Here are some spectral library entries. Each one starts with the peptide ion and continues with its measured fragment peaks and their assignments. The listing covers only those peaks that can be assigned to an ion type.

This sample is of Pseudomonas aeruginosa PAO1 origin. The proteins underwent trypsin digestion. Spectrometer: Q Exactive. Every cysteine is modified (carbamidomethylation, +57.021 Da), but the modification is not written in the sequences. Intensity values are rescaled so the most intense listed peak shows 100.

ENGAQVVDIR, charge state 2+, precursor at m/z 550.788
MZ: 288.202; i: 100; assignment: y2+
MZ: 175.119; i: 44; assignment: y1+
MZ: 502.297; i: 22; assignment: y4+
MZ: 601.369; i: 18; assignment: y5+
MZ: 226.082; i: 17; assignment: b2-H2O+
MZ: 283.102; i: 17; assignment: b3-H2O+
Match confidence: high, 99%